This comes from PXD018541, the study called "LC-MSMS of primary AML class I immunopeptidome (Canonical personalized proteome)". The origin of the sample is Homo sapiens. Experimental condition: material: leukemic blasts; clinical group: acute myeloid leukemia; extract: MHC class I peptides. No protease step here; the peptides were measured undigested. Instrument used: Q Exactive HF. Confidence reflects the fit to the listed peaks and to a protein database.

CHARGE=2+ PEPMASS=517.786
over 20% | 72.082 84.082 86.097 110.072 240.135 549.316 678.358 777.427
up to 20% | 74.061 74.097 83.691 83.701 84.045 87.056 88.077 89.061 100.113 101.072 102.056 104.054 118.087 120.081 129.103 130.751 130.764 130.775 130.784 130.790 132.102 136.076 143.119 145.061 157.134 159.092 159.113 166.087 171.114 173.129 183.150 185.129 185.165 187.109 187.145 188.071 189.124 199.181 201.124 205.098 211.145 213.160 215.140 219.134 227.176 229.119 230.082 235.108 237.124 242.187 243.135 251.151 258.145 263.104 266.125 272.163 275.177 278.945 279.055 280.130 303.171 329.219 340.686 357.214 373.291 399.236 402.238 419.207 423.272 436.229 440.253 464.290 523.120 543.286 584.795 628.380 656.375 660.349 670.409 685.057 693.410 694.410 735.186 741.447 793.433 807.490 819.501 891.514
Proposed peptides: {"GSLVEIRNF": 0.99}
Explained intensity: 54% | Backbone bonds with an ion: 7 of 8 | Species: Homo sapiens
Annotation:
- 72.082: immonium V
- 84.045: immonium E-H2O
- 86.097: immonium L/I
- 87.056: immonium N
- 102.056: immonium E
- 120.081: immonium F
- 145.061: b2
- 166.087: y1
- 173.129: internal SL-CO
- 185.165: internal LV-CO
- 201.124: internal SL
- 213.160: internal LV
- 215.140: internal EI-CO
- 229.119: internal VE
- 240.135: b3-H2O
- 243.135: internal EI
- 258.145: b3
- 263.104: y2-NH3
- 280.130: y2
- 329.219: a4
- 357.214: b4
- 399.236: internal EIR
- 419.207: y3-NH3
- 436.229: y3
- 549.316: y4
- 660.349: y5-H2O
- 678.358: y5
- 777.427: y6